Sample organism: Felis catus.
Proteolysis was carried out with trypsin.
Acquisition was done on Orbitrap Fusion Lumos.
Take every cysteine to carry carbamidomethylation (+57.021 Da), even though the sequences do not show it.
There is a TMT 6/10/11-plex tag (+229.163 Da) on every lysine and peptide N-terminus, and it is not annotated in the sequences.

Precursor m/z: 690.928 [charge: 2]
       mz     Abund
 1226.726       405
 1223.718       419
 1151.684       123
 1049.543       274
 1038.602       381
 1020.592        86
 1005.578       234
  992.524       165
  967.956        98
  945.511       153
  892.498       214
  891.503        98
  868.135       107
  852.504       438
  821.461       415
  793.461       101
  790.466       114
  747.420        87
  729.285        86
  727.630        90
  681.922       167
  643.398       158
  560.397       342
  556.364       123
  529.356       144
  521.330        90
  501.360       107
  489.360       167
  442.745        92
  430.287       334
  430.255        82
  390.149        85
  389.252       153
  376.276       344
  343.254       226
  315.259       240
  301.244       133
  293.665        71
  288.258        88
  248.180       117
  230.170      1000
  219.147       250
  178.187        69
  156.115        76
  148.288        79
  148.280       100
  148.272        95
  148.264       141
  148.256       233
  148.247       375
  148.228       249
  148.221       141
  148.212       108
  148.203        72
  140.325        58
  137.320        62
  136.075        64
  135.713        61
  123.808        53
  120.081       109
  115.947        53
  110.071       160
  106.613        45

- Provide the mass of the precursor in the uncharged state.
  The neutral mass is 1379.841 Da, from (m/z − 1.00728) × 2.

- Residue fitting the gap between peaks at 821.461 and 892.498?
  Observed difference: 71.037. Matching residue: alanine (A). Residue mass: 71.037.

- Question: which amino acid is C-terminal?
  Lysine [K].

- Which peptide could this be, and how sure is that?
  1. LSVYEALK 0.99

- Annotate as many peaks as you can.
  imm Y at 136.075; tag ion at 230.170; a1 at 315.259; b1 at 343.254; y1 at 376.276; b2 at 430.287; y2 at 489.360; a3 at 501.360; b3 at 529.356; y3 at 560.397; p-H2O++ at 681.922; a5 at 793.461; b5 at 821.461; y5 at 852.504; b6 at 892.498; b7 at 1005.578; y7-H2O at 1020.592; y7 at 1038.602

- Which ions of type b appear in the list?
  b1, b2, b3, b5, b6 and b7.

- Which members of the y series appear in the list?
  y1, y2, y3, y5 and y7.